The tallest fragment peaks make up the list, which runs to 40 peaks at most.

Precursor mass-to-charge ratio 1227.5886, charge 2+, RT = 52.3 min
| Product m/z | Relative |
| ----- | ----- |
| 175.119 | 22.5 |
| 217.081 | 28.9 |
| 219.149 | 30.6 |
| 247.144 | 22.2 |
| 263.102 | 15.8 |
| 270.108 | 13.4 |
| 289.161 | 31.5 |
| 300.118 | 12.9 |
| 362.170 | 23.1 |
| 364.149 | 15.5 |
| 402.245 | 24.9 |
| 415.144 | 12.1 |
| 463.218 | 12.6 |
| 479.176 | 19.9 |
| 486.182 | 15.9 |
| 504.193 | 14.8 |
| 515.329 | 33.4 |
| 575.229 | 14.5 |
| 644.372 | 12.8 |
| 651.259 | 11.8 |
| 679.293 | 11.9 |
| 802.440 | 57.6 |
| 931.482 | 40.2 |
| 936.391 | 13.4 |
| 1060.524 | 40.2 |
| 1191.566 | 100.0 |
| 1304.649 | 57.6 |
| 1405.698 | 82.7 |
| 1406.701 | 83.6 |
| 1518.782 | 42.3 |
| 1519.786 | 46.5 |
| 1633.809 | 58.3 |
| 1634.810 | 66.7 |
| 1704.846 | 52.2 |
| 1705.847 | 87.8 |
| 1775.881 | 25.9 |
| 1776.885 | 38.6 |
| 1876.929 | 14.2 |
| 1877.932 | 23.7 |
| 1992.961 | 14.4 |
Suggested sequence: VFDTDTAADLTIMEEGTELINR [99%]
Elemental formula: C104H168N26O40S
Precursor mass error: -0.2 ppm
Protein match: Hydrogenase, Fe-only (Cthe_0342, A3DCA1)
Position in protein: 266-287
Species: Acetivibrio thermocellus
Neutral mass: 2453.163 Da
Stretches of unproven order: V1-F2, G16-T17
Explained peaks:
mz,ion
1191.566,y10
1705.847,y15 iso1
1406.701,y12 iso1
1405.698,y12
1634.810,y14 iso1
1633.809,y14
802.440,y7
1304.649,y11
1704.846,y15
1519.786,y13 iso1
1518.782,y13
931.482,y8
1060.524,y9
1776.885,y16 iso1
515.329,y4
289.161,y2
219.149,a2
217.081,internal-DT
1775.881,y16
402.245,y3
1877.932,y17 iso1
362.170,b3
175.119,y1
247.144,b2
479.176,internal-FDTD
263.102,internal-FD
364.149,internal-FDT
1876.929,y17
936.391,b9
644.372,y5
463.218,b4
679.293,b6

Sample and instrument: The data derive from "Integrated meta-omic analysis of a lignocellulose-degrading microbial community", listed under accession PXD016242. Experimental condition: organism: SEM1b microbial consortium (Ruminiclostridium thermocellum, Coprothermobacter proteolyticus, Methanothermobacter thermautotrophicus and others); material: cells from culture; medium: spruce cellulose medium; time: 18 h. The sample was digested using trypsin. The measurements used Q Exactive as the mass spectrometer and HCD for fragmentation.